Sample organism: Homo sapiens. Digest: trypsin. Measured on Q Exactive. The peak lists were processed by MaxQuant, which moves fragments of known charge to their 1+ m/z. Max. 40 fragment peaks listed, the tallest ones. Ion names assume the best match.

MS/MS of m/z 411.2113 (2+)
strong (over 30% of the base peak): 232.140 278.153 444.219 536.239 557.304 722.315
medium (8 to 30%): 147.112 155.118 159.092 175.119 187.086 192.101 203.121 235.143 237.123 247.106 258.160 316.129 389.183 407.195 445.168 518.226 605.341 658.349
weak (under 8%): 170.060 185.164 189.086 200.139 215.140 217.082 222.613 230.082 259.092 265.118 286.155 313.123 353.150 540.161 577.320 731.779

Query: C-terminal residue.
It is arginine (R).

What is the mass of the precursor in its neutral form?
The value is 820.408 Da, the product of (m/z − 1.00728) and 2.

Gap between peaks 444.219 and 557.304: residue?
Gap of 113.085 observed, consistent with residue mass 113.084 for leucine or isoleucine (L/I).

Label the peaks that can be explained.
175.119  y1
222.613  y4(2+)
232.140  y2
237.123  a2
247.106  b2-H2O
265.118  b2
444.219  y4
557.304  y5
658.349  y6

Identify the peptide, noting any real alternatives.
YTLPDGR [firm, 98%]

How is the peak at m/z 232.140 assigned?
The signal at m/z 232.140 is annotated y2: the last 2 residues (GR), charge 1+.

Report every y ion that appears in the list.
y1, y2, y4, y5 and y6.

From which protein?
Actin-related protein 2 (ACTR2, P61160), residues 244 to 250.